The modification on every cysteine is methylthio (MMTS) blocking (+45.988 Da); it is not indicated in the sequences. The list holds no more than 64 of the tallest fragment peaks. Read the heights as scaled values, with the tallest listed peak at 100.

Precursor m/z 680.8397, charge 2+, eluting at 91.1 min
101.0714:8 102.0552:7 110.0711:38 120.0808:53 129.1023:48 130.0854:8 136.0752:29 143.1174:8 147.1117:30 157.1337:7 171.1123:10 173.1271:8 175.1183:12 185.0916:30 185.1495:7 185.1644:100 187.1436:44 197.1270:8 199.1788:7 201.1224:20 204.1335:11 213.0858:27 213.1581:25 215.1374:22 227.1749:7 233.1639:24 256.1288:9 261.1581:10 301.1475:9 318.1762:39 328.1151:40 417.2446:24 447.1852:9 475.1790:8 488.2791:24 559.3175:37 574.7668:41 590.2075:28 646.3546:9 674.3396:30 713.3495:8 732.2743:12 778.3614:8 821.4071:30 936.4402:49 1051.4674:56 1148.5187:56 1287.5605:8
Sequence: VIPDDFDAAVNGK [99%]
Monoisotopic mass: 1359.6670 Da
Precursor mass error: -1.6 ppm
Matched intensity: 72%
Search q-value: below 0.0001
Species: Saccharomyces cerevisiae
Neutral mass: 1359.665 Da
Matched peaks:
| m/z | ion |
|---|---|
| 185.16 | a2 |
| 1148.52 | y11 |
| 1051.47 | y10 |
| 120.08 | imm(F) |
| 936.44 | y9 |
| 129.10 | y1-H2O |
| 574.77 | y11++ |
| 328.12 | internal-PDD |
| 318.18 | y3 |
| 559.32 | y6 |
| 185.09 | internal-PD-CO |
| 147.11 | y1 |
| 674.34 | y7 |
| 821.41 | y8 |
| 590.21 | internal-PDDFD |
| 213.09 | internal-PD |
| 213.16 | b2 |
| 488.28 | y5 |
| 417.24 | y4 |
| 204.13 | y2 |
| 171.11 | internal-AV |
| 301.15 | y3-NH3 |
| 143.12 | internal-AV-CO |
| 130.09 | y1-NH3 |
| 475.18 | internal-PDDF |

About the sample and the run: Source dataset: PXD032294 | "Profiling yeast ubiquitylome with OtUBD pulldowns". The sample derives from Saccharomyces cerevisiae. Yeast grown in YPD to mid-log phase and lysed by cryogrinding with NEM. Lysate was native or urea-denatured, then pulled down with OtUBD or control resin and eluted with glycine pH 2.5. Proteins were MMTS-alkylated, trypsin-digested and analysed by LC-MS/MS on a Q Exactive. Experimental condition: material: whole cell lysate, affinity pulldown eluate; medium: YPD; time: mid-exponential phase. Proteolytic enzyme: trypsin. Instrument = Q Exactive.